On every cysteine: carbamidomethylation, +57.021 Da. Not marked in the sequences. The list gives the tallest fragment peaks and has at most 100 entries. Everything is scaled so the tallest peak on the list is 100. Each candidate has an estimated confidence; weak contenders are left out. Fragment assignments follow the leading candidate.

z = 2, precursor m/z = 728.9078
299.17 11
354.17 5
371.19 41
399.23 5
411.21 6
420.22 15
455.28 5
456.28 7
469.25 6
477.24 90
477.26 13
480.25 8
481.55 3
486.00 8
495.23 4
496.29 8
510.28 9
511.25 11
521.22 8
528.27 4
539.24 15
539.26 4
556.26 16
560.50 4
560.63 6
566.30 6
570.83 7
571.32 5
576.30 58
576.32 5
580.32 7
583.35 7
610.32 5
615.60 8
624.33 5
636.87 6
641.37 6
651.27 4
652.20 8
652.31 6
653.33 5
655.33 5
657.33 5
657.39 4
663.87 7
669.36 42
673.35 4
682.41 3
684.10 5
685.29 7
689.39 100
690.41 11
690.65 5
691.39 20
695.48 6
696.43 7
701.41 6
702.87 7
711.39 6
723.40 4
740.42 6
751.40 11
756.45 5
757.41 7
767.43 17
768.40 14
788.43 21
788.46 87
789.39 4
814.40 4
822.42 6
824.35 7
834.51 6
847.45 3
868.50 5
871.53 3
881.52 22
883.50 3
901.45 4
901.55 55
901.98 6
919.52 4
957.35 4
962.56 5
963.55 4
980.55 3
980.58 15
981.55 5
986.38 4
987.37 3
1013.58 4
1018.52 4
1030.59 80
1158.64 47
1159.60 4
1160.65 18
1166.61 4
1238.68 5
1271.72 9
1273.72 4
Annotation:
- y4, 420.22
- y5 +G, 477.24
- y6 +V, 576.30
- y7 +L, 689.39
- y8 +V, 788.46
- y9 +I, 901.55
- y10 +E, 1030.59
- y11 +Q, 1158.64
- y12 +I, 1271.72
- b3 +GQI, 299.17
- b5 +QE, 556.26
- b6 +I, 669.36
- b8 +VL, 881.52
- b9 +V, 980.58
- y10-NH3, 1013.58
- y11-H2O²⁺, 570.83
- y11-NH3²⁺, 571.32
- y13-H2O²⁺, 691.39
- b5-NH3, 539.24
- b7-NH3, 751.40
- b9-H2O, 962.56
- b9-NH3, 963.55
- a5, 528.27
- internal IQE, 371.19
- internal EIVL, 455.28
Putative peptide: GQIQEIVLVGGSTR 99%
Mods: none; Elemental formula: C62H109N19O21; Monoisotopic mass: 1455.8045 Da; Precursor mass error: -2.4 ppm; Matched intensity: 62%; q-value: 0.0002; Precursor neutral mass: 1455.801 Da; Order not shown by the fragments: G1-Q2, G11-R14

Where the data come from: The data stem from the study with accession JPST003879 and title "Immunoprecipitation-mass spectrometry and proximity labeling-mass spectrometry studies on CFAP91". In terms of species, the sample is from Mus musculus. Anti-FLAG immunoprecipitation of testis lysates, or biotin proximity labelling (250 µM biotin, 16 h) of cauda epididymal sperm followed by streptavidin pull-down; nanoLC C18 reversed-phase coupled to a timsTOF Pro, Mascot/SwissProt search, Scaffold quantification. Recorded for this sample: method: nanoLC-MS/MS, timsTOF Pro. The proteins were cleaved with trypsin.